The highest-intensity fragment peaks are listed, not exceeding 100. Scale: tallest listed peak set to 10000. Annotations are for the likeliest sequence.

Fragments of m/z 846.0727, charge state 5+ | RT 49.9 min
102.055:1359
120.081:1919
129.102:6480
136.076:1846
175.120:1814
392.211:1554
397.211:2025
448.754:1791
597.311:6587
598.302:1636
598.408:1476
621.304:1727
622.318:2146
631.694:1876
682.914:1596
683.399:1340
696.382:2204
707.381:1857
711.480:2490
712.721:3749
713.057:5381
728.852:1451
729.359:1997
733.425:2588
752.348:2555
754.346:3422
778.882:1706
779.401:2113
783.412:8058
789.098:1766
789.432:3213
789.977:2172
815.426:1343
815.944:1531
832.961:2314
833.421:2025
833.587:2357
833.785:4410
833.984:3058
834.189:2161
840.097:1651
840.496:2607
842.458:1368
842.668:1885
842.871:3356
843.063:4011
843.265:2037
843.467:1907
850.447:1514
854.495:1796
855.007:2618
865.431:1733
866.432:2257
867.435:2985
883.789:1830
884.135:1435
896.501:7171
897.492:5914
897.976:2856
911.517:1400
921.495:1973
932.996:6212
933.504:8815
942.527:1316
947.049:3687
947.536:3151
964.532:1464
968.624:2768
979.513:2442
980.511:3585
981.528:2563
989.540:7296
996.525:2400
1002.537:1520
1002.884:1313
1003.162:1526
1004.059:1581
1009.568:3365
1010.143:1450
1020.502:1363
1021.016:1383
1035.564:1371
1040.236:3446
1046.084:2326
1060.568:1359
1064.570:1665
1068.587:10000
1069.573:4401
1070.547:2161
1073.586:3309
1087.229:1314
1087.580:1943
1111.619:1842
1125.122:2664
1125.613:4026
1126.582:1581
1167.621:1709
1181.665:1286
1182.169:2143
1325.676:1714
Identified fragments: y1 +R 175.120 | y5 597.311 | y6 +V 696.382 | y7 +S 783.412 | y7++ 392.211 | y8 +L 896.501 | y8++ 448.754 | y9 +I 1009.568 | y15++ 832.961 | y16++ +E 897.492 | y17++ +A 932.996 | y18++ +I 989.540 | y19++ +I 1046.084 | y21++ +NE 1167.621 | b7 711.480 | b9 +EK 968.624 | b13++ 682.914 | b14++ +T 733.425 | b15++ +I 789.977 | b16++ +E 854.495 | b17++ +N 911.517 | b18++ +A 947.049 | b18+++ 631.694 | b19++ +N 1004.059 | b20++ +E 1068.587 | b20+++ 712.721 | b21++ +I 1125.122 | b22++ +I 1181.665 | b26+++ 921.495 | b29+++ +KNN 1040.236 | precursor-H2O^5 842.458 | precursor-NH3^5 842.668 | immonium E 102.055 | b20+++ isotope 713.057 | precursor-NH3^5 isotope 842.871 | y17++ isotope 933.504 | b22++ isotope 1182.169
Peptide: KGISVLIEKPIADTIENANEIIAEAEKNNVILSVGHVER (confident, 99%)
Mods: none | Elemental formula: C185H313N51O61 | Calculated monoisotopic mass: 4225.2958 Da | Mass error: +7.4 ppm | Organism: Methanococcus maripaludis | Measured neutral mass: 4225.327 Da
Probable second peptide in the scan: GPLEVEVEKTDEEVLLMSDLMR, charge 3, m/z 844.76; its peaks: b4 397.211 | y5 621.304 | y6 752.348 | y7 865.431 | b9 981.528

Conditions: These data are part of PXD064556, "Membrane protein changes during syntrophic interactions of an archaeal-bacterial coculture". The study covers Nitratidesulfovibrio vulgaris str. Hildenborough and Methanococcus maripaludis S2. Conditions of this sample: treatment: monoculture; material: whole cells; medium: CCMA medium, anaerobic, 37 °C; time: stationary phase. Digestion of the proteins employed trypsin. Peptides were fragmented with HCD and the spectra were recorded on Orbitrap Exploris 480.